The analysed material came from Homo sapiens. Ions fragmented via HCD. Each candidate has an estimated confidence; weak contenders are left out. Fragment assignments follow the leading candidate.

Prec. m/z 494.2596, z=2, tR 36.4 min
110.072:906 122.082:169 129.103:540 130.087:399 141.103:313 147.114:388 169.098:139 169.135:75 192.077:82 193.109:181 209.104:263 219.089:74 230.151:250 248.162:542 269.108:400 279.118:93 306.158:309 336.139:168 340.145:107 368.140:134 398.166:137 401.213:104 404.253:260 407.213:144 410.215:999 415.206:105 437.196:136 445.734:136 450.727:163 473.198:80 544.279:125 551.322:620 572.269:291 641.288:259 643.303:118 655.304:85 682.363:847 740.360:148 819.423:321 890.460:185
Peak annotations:
y1	147.114
y2	248.162
y4	404.253
y5	551.322
y6	682.363
y7	819.423
y7(2+)	410.215
y8	890.460
y8(2+)	445.734
b2	169.098
b3	306.158
b4	437.196
b6	641.288
b7	740.360
y1-H2O	129.103
y1-NH3	130.087
y2-H2O	230.151
y7-H2O(2+)	401.213
a2	141.103
internal AH	209.104
internal HM	269.108
internal MF	279.118
internal MFG	336.139
internal AHM	340.145
internal HMFG	473.198
immonium H	110.072
Top candidate: PAHMFGVTK
Confidence in the match: very high, 99%
PTMs: none
Formula: C45H70N12O11S
Error: +3.9 ppm
Share of listed intensity explained: 83%
Bond coverage: 8 of 8
Protein's organism: Homo sapiens